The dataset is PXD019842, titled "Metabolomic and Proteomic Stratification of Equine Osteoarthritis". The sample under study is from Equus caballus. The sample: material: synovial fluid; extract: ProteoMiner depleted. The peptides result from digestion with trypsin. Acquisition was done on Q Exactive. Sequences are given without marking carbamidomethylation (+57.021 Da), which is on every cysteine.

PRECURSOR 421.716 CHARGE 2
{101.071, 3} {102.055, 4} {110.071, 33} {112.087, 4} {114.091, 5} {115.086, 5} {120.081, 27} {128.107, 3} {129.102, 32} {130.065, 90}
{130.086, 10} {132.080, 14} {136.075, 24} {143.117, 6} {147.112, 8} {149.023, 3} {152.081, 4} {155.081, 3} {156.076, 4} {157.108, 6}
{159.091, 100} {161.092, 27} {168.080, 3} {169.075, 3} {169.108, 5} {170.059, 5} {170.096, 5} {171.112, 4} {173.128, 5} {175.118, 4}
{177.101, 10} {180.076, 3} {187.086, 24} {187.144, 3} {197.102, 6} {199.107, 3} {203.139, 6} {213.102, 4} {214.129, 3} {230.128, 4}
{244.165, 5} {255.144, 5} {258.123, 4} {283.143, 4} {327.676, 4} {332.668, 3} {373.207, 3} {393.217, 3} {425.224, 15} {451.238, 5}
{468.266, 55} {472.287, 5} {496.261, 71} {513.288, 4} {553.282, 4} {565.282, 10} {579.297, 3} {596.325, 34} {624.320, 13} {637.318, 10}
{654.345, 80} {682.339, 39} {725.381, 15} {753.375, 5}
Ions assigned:
161.09 y2 +AA
214.13 b2 +RG
425.22 b5 +PGG
496.26 b6 +A
682.34 b7 +W
753.38 b8 +A
197.10 b2-NH3
332.67 b7-H2O^2+
468.27 a6
654.35 a7
725.38 a8
112.09 immonium R-NH3
159.09 immonium W
Likeliest peptide: RGPGGAWAA (confidence 0.98)
Modified residues: none | Monoisotopic mass: 841.4195 Da | Intensity explained: 46% | Backbone bonds with an ion: 5 of 8